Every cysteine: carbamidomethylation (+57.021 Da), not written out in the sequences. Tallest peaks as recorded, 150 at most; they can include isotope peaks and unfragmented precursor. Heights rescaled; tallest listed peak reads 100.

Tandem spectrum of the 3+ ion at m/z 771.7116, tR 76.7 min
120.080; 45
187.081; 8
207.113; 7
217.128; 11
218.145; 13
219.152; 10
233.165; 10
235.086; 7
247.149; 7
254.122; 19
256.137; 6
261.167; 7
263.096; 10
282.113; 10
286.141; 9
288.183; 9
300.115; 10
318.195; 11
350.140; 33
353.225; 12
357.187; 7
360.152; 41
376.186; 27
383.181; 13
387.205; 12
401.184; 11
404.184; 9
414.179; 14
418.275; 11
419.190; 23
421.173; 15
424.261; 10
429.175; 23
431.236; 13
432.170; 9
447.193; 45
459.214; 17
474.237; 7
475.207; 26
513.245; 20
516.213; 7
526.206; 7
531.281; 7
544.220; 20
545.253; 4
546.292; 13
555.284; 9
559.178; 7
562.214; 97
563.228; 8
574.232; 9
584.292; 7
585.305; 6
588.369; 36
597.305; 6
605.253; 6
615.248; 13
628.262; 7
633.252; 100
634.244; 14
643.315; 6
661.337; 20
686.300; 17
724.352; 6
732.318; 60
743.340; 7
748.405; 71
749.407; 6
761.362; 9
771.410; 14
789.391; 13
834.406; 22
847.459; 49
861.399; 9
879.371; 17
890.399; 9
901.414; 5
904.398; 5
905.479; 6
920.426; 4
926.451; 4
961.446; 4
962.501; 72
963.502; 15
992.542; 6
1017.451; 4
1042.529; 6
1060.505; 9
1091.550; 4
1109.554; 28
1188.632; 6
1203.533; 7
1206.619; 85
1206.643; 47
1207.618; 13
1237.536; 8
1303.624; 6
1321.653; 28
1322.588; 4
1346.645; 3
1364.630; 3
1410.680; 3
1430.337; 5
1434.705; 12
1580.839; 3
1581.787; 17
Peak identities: 588.37 (y6) | 748.41 (y7) | 847.46 (y8) | 962.50 (y9) | 1109.55 (y10) | 555.28 (y10^2) | 1206.62 (y11) | 1321.65 (y12) | 661.34 (y12^2) | 1434.71 (y13) | 1581.79 (y14) | 300.12 (b3) | 447.19 (b4) | 562.21 (b5) | 633.25 (b6) | 732.32 (b7) | 879.37 (b8) | 1091.55 (y10-H2O) | 546.29 (y10-H2O^2) | 1188.63 (y11-H2O) | 1303.62 (y12-H2O) | 282.11 (b3-H2O) | 429.18 (b4-H2O) | 615.25 (b6-H2O) | 419.19 (a4) | 605.25 (a6) | 286.14 (int. DAV) | 360.15 (int. DPF) | 376.19 (int. FLD) | 421.17 (int. SFDA) | 120.08 (imm F) | 749.41 (y7 M+1) | 963.50 (y9 M+1) | 1207.62 (y11 M+1)
Peptide: (-17.03)-QTSFDAVFLDPFDVCGLTVAK
How sure: 99%
Next best: nothing close
Formula: C106H157N23O33S
Calculated mass: 2312.1035 Da
Precursor mass error: +4.1 ppm
Explained intensity: 59%
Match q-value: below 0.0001
Taxon: Mus musculus
Residues the ladder does not order: Q1-S3, G16-K21

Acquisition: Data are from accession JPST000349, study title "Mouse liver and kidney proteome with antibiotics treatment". The sample is from Mus musculus. The study asks how dysbiosis (altered gut flora, for example after antibiotic treatment) changes protein levels in mouse liver and kidney, focusing on drug-metabolizing enzymes and transporters relevant to pharmacokinetics. Peptides were generated by digestion with trypsin. Instrument for these spectra: TripleTOF 5600.